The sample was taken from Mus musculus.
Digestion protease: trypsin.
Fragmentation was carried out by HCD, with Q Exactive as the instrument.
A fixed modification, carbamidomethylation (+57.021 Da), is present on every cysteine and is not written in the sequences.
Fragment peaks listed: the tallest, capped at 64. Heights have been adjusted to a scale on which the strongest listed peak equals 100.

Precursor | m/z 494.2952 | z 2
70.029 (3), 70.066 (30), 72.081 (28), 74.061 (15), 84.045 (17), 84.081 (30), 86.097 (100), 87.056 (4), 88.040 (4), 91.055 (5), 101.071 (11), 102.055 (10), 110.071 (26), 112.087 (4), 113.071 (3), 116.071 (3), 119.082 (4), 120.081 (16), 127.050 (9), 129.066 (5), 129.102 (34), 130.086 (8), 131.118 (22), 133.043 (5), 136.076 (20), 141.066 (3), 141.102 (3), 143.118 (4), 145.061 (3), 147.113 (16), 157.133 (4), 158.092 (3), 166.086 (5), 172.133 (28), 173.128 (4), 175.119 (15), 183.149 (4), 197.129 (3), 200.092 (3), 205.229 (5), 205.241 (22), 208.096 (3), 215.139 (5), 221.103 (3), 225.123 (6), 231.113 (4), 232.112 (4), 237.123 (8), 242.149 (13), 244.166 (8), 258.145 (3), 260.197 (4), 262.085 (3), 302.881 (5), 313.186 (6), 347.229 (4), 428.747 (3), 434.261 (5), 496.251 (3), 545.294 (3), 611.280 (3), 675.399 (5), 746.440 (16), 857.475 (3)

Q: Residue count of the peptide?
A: It contains 9 residues.

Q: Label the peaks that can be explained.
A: imm. L/I at 86.097 | y1-H2O at 129.102 | imm. K-NH3 at 84.081 | imm. Q-NH3 at 84.045 | y7 at 746.440 | y1 at 147.113 | b2 at 242.149 | imm. Q at 101.071 | y1-NH3 at 130.086 | b2-NH3 at 225.123 | b3 at 313.186 | y6 at 675.399 | y4 at 434.261 | y2 at 260.197 | y3 at 347.229 | y8-NH3 at 857.475 | y5-NH3 at 545.294 | y8-H2O²⁺ at 428.747

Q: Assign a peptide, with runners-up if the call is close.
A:
- LQALQSSLK 0.99

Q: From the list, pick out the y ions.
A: y1, y2, y3, y4, y6 and y7.

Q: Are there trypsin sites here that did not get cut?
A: The peptide contains none.

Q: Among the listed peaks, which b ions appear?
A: b2 and b3.